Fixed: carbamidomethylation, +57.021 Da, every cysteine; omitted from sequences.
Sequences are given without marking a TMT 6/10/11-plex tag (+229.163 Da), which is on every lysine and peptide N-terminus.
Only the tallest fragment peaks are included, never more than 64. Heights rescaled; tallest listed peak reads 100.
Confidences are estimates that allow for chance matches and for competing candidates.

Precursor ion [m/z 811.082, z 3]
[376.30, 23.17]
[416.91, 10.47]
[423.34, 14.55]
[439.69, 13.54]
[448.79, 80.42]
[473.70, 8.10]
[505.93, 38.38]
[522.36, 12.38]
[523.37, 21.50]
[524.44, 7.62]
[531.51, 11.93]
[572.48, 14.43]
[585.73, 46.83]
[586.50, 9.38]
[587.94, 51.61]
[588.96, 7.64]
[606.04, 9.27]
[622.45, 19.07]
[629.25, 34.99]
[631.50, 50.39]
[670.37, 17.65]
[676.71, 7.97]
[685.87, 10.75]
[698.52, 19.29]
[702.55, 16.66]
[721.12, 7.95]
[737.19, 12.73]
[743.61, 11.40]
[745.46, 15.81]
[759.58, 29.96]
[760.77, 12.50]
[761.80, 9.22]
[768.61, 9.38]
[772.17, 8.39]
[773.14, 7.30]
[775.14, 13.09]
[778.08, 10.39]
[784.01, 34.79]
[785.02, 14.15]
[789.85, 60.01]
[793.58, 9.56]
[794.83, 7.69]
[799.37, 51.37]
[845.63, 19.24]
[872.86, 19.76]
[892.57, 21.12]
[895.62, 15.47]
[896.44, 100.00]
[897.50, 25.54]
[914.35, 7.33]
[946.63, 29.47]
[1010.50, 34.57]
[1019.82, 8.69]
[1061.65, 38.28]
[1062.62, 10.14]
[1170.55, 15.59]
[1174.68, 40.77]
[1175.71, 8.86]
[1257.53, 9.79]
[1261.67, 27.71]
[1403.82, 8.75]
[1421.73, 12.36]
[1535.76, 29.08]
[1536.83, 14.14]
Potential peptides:
* LLELFTDLSCNPEM[Oxidation]M[Oxidation]K, high, 99%
Molecular formula: C100[13C]8H177N21[15N]2O33S3
Calculated monoisotopic mass: 2430.2250 Da
Backbone bonds with an ion: 12 of 15
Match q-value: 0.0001
Source protein: BRO1 domain-containing protein BROX (BROX, Q5VW32)
Protein positions: 43-58
Organism: Homo sapiens
Precursor neutral mass: 2430.224 Da
Identified fragments: 896.44 -> y(5), 448.79 -> y(5)++, 587.94 -> b(8)++, 799.37 -> y(4), 631.50 -> b(9)++, 585.73 -> y(7)++, 1174.68 -> b(8), 505.93 -> y(6)++, 1061.65 -> b(7), 629.25 -> y(8)++, 1010.50 -> y(6), 759.58 -> b(11)-H2O++, 946.63 -> b(6), 1535.76 -> b(11), 1261.67 -> b(9), 897.50 -> y(5) isotope, 376.30 -> y(1), 523.37 -> y(2), 698.52 -> b(4), 845.63 -> b(5), 622.45 -> b(9)-H2O++, 670.37 -> y(3), 702.55 -> b(10)-H2O++, 1170.55 -> y(7), 1536.83 -> b(11) isotope, 1421.73 -> b(10), 531.51 -> b(7)++, 743.61 -> y(10)++, 685.87 -> y(9)++, 1062.62 -> b(7) isotope, 1257.53 -> y(8), 768.61 -> b(11)++, 1175.71 -> b(8) isotope, 676.71 -> y(9)-H2O++, 524.44 -> y(2) isotope

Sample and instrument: Sampled organism(s): Homo sapiens. Recorded for this sample: fraction: 5. The peptides come from proteins digested with trypsin. Instrument and fragmentation method: Orbitrap Fusion Lumos, CID. The fragment scans are low resolution (about ±0.5 m/z).